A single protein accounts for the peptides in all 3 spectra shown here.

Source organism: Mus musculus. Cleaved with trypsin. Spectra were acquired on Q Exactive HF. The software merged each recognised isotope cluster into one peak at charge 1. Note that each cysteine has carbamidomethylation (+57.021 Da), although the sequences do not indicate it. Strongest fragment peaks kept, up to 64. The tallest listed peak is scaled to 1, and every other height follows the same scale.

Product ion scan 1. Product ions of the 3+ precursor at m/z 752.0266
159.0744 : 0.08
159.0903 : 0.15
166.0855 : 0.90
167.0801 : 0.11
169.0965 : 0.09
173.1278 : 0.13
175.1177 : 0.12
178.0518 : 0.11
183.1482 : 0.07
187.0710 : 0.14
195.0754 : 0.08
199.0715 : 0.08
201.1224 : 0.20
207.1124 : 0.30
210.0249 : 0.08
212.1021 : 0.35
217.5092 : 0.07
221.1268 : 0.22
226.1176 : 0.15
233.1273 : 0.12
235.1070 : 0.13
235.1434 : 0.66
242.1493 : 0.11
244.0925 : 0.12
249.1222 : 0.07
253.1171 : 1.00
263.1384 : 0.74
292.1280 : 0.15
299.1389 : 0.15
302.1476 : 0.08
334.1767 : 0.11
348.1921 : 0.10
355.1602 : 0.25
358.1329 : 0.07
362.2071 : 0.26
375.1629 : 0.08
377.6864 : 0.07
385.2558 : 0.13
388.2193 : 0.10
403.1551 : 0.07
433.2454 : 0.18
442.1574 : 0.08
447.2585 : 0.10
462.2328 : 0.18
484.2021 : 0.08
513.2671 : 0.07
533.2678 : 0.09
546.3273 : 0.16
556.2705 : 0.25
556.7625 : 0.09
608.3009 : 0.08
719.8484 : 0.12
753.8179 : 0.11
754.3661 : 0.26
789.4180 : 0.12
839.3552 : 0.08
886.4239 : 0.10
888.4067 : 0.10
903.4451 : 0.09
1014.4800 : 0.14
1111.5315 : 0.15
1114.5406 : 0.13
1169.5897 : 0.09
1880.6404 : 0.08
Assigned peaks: 166.09 y1 +F, 253.12 y2 +S, 513.27 y4 +FL, 263.14 b2 +YV, 362.21 b3 +V, 433.25 b4 +A, 546.33 b5 +L, 789.42 b7 +QD, 903.45 b8 +N, 1114.54 b10 +PN, 235.11 y2-H2O, 348.19 y3-H2O, 886.42 b8-NH3, 235.14 a2, 159.07 int GE-CO, 169.10 int PA, 173.13 int LS-CO, 187.07 int GE, 201.12 int LS, 212.10 int NP, 226.12 int PAG, 242.15 int LQ, 244.09 int QD, 292.13 int SGF, 355.16 int PAGE, 358.13 int QDN, 484.20 int PAGEE
Ranked matches:
#1 YVVALQDNPNPAGEESGFLSF	99%

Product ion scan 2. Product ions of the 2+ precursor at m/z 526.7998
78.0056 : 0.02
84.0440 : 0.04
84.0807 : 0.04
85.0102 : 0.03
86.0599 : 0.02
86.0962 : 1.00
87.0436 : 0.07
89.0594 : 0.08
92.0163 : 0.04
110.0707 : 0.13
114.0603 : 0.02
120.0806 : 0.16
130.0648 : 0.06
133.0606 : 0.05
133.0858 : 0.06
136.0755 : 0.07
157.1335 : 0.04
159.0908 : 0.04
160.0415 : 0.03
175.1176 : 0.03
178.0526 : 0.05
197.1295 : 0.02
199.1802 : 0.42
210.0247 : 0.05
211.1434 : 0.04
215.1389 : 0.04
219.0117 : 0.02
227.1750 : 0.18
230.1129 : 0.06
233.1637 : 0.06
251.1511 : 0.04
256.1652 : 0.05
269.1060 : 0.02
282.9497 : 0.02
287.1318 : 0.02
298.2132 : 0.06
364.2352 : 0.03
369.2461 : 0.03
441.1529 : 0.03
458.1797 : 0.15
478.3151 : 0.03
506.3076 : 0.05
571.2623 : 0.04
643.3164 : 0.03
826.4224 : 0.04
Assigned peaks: 133.06 y1 +N, 458.18 y4 +HMG, 571.26 y5 +L, 826.42 y8 +AAI, 227.18 b2 +LL, 298.21 b3 +A, 369.25 b4 +A, 441.15 y4-NH3, 199.18 a2, 251.15 int LH, 256.17 int LAA, 269.11 int HM, 364.24 int ILH, 86.10 imm. L/I, 110.07 imm. H
Ranked matches:
#1 LLAAILHMGN	99%

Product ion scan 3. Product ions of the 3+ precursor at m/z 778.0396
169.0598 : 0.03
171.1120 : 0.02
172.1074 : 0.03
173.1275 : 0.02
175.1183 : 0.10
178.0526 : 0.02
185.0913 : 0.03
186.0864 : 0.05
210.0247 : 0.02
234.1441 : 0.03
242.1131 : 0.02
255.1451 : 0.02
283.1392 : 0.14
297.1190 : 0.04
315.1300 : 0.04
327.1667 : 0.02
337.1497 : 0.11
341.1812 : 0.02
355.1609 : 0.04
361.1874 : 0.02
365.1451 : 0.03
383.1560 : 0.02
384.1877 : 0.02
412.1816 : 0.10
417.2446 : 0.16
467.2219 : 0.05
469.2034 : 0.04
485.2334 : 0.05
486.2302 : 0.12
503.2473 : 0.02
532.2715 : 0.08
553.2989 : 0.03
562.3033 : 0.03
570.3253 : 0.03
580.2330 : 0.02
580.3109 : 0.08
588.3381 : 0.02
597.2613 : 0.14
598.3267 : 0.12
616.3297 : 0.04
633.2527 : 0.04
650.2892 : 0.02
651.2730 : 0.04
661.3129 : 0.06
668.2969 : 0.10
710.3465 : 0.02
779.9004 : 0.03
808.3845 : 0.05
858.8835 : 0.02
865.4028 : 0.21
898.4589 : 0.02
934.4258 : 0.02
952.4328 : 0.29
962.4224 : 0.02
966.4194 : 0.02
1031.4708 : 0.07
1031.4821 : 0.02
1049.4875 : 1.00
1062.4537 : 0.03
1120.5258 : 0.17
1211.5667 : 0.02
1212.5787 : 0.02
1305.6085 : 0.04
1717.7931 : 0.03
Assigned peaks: 175.12 y1 +R, 417.24 y3 +LE, 532.27 y4 +D, 661.31 y5 +E, 808.38 y6 +F, 865.40 y7 +G, 952.43 y8 +S, 1049.49 y9 +P, 1120.53 y10 +A, 1305.61 y12 +GQ, 858.88 y16^2, 171.11 b2 +LG, 503.25 b6, 616.33 b7 +L, 898.46 b10 +PGQ, 1212.58 b13 +EGQ, 934.43 y8-H2O, 1031.48 y9-H2O, 341.18 b4-H2O, 485.23 b6-H2O, 588.34 a7, 185.09 int PS, 186.09 int GQ, 242.11 int PSG, 283.14 int PGQ, 297.12 int GQE-H2O, 315.13 int GQE, 384.19 int QAPS, 412.18 int PGQE, 469.20 int PGQEG, 597.26 int PGQEGQ, 633.25 int PSGFED
Ranked matches:
#1 LGTSGSLPGQEGQAPSGFEDLER	99%

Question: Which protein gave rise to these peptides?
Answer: Unconventional myosin-VIIa (Myo7a, P97479).